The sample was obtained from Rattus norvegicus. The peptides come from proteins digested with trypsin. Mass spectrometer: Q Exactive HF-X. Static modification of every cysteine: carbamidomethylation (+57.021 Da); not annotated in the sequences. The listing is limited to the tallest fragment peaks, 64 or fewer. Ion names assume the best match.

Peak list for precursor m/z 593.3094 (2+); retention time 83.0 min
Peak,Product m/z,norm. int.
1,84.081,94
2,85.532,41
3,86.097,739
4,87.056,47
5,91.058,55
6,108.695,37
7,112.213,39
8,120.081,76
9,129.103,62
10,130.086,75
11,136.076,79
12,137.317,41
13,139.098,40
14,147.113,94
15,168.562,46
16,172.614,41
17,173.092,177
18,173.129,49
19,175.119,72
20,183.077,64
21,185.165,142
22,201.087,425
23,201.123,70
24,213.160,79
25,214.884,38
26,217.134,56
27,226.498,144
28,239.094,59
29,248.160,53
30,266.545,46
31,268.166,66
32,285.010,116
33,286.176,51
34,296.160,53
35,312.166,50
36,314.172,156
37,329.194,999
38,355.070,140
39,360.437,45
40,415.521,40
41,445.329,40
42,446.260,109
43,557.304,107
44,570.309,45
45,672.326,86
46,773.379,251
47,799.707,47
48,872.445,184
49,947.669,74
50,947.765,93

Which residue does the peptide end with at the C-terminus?
Arginine, written R.

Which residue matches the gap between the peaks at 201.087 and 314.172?
The residue mass of leucine or isoleucine (L/I) is 113.084, which matches the gap of 113.085.

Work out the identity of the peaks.
y1 175.119, y3 329.194, y5 557.304, y6 672.326, y7 773.379, y8 872.445, b2 201.087, b3 314.172, y3-17 312.166, b2-18 183.077, b3-18 296.160, a2 173.092, a3 286.176, internal-VT-28 173.129, internal-IV-28 185.165, internal-VT 201.123, internal-IV 213.160, immonium L/I 86.097

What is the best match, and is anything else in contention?
1. EAIVTDLDPGR (0.99)

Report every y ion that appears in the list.
y1, y3, y5, y6, y7 and y8.

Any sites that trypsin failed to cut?
The peptide contains none.

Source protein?
Tenascin XB (Tnxb, A0A8I6AJ44), residues 2929 to 2939; the same sequence is also encoded elsewhere (other genes: 1).

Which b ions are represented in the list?
b2 and b3.